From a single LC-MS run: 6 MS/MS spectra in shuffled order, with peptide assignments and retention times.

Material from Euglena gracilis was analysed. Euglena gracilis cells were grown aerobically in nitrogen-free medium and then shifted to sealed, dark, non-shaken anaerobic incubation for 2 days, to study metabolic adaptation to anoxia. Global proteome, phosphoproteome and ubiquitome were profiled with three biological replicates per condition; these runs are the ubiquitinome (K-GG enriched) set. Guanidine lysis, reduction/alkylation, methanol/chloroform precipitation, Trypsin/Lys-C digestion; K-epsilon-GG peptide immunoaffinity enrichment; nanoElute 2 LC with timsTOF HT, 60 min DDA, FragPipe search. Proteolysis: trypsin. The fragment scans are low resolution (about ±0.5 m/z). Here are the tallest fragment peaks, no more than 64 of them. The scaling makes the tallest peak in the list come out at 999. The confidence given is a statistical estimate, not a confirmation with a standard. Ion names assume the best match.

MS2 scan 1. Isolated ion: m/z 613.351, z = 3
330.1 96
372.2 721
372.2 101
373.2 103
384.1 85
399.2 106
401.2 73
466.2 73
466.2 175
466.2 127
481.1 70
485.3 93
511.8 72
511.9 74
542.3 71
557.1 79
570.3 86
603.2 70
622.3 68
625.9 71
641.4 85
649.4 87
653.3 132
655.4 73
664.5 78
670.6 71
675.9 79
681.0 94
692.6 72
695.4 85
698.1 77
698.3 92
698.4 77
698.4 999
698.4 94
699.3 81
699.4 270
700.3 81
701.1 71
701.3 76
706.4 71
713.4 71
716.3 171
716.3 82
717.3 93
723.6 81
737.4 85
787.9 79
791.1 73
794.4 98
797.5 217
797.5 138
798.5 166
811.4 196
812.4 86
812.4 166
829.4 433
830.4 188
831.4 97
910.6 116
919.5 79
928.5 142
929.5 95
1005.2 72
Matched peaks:
372.2	y3
485.3	y4
641.4	y6
698.4	y7
797.5	y8
399.2	y8++
910.6	y9
675.9	y13++
330.1	b3
401.2	b4
603.2	b6
716.3	b7
829.4	b8
928.5	b9
384.1	b4-NH3
811.4	b8-H2O
830.4	b8 isotope
929.5	b9 isotope
Candidate: SQNASDILVIVGGVIPQK (almost certain, 99%)
RT: 52.3 min

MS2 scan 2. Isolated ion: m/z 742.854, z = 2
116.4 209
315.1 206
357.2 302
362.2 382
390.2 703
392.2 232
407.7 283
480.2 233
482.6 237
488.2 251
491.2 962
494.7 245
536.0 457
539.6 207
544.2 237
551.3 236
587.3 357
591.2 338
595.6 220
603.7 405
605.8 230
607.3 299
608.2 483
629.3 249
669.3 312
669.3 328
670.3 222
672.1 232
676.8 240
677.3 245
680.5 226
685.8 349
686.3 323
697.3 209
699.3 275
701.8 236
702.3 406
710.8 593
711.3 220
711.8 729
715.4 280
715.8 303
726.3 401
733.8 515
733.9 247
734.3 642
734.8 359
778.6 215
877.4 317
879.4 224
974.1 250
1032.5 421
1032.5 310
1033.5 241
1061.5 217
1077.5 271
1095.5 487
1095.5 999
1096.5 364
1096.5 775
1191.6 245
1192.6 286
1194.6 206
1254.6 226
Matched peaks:
480.2	y4
608.2	y5
879.4	y8
1095.5	y10
390.2	b2
491.2	b3
677.3	b5
877.4	b7
1191.6	b10
392.2	y3-NH3
1077.5	y10-H2O
362.2	a2
733.8	precursor-H2O++
1096.5	y10 isotope
Candidate: K(gg)FTDATVQADM(ox)K (almost certain, 99%)
RT: 10.6 min

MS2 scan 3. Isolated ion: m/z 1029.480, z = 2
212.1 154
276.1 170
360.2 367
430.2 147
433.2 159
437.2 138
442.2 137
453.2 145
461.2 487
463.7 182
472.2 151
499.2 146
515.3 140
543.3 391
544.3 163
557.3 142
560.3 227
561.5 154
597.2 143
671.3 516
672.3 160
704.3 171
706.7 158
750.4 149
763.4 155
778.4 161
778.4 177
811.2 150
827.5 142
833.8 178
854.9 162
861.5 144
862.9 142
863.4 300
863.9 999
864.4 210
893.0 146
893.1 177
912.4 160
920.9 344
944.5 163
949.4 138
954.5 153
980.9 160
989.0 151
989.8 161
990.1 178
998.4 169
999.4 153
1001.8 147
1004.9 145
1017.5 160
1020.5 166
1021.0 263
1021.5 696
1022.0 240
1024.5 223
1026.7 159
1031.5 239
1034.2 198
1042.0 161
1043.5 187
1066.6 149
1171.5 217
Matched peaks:
360.2	y3
461.2	y4
560.3	y5
778.4	y7
1171.5	y10
863.9	y15++
920.9	y16++
430.2	b4
543.3	b5
671.3	b6
1024.5	y9-H2O
998.4	b9-H2O
515.3	a5
1020.5	precursor-H2O++
544.3	b5 isotope
672.3	b6 isotope
Candidate: AFNPLQSEETYSMVTANR (almost certain, 99%)
RT: 41.7 min

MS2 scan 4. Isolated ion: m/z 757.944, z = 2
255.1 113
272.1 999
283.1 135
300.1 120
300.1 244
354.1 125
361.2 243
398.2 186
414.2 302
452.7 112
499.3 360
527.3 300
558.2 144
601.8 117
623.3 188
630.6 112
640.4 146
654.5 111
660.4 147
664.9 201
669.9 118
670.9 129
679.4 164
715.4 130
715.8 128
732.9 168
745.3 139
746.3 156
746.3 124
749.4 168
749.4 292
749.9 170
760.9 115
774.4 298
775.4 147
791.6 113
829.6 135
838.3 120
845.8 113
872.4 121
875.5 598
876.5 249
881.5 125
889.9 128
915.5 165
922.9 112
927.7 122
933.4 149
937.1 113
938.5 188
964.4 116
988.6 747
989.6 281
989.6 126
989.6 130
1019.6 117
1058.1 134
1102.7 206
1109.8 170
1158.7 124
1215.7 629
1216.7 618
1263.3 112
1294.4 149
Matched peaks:
361.2	y3
660.4	y5
774.4	y6
875.5	y7
988.6	y8
1158.7	y10
1215.7	y11
664.9	y12++
300.1	b2
414.2	b4
527.3	b5
640.4	b6
272.1	a2
499.3	a5
775.4	y6 isotope
876.5	y7 isotope
989.6	y8 isotope
Candidate: WLGGILTNWITIK (almost certain, 99%)
RT: 57.8 min

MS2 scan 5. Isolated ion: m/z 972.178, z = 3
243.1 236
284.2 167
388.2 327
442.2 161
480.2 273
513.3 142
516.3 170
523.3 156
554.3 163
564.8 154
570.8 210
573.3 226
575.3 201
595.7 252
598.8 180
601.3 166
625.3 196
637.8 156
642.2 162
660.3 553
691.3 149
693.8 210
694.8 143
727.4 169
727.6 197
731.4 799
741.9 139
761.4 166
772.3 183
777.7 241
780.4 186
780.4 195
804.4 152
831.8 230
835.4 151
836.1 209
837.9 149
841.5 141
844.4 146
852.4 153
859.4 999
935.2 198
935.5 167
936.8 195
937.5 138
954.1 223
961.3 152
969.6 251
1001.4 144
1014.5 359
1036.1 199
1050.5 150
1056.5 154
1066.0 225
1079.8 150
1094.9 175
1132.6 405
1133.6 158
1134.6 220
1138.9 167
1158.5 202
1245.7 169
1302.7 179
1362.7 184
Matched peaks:
388.2	y3
573.3	y5
660.3	y6
731.4	y7
859.4	y8
523.3	y10++
1132.6	y11
1245.7	y12
1302.7	y13
243.1	b2
780.4	b6
1014.5	b8
835.4	b15++
935.5	b17++
442.2	y4-NH3
841.5	y8-H2O
1133.6	y11 isotope
Candidate: LEVFYQAYDTVGLIGLSSVQASNAQLK (almost certain, 99%)
RT: 55.8 min

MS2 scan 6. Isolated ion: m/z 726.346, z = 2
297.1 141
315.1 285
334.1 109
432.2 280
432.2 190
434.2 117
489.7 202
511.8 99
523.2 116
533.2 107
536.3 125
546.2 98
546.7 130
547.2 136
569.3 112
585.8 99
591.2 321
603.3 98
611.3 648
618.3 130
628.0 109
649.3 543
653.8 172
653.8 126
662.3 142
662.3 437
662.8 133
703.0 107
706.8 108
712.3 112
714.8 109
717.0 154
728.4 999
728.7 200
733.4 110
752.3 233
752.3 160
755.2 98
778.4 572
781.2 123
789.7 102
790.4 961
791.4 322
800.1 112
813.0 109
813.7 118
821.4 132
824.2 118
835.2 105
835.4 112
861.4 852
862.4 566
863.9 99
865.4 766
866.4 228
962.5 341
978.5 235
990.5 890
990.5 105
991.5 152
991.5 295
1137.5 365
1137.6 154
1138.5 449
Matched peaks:
432.2	y4
618.3	y6
733.4	y7
790.4	y8
861.4	y9
990.5	y10
1137.5	y11
569.3	y11++
315.1	b3
591.2	b5
662.3	b6
297.1	b3-H2O
434.2	a4
791.4	y8 isotope
862.4	y9 isotope
Candidate: GAWFEAGDSVDGLK (almost certain, 99%)
RT: 37.4 min